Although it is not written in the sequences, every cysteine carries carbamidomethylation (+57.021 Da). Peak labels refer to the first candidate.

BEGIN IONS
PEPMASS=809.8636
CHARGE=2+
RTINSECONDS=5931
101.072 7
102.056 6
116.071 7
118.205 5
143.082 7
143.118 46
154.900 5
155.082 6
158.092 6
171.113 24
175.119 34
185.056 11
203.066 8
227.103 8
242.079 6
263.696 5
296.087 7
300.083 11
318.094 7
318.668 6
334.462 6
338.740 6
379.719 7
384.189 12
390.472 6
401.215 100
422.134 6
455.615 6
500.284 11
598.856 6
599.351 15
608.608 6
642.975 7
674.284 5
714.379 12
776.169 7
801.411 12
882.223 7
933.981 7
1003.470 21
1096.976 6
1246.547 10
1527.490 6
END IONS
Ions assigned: [(101.072, "imm. Q"), (102.056, "imm. E"), (143.118, "a2"), (158.092, "y1-NH3"), (171.113, "b2"), (175.119, "y1"), (185.056, "int DS-H2O"), (203.066, "int DS"), (227.103, "int PE"), (300.083, "int DSD-H2O"), (318.094, "int DSD"), (384.189, "y3-NH3"), (401.215, "y3"), (500.284, "y4"), (599.351, "y5"), (714.379, "y6"), (801.411, "y7"), (1003.470, "y9"), (1246.547, "y11")]
ID: GIDSDQSDSDVVPER, 99%
PTMs: none
Elemental formula: C64H103N19O30
Error: +0.5 ppm
Backbone bonds with an ion: 9 of 14
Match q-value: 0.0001
Observed mass: 1617.713 Da
Order not fixed by the main ion series: G1-I2, D3-S4, D5-Q6, S7-D8, P13-E14

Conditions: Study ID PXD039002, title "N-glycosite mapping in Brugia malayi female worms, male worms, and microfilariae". Sample from Brugia malayi. Experimental condition: material: whole worms; time: adult male; treatment: PNGase F deglycosylation in 18O water; extract: total tryptic peptides (no enrichment). Proteolytic enzyme: trypsin. Measurements were performed with Q Exactive as the instrument.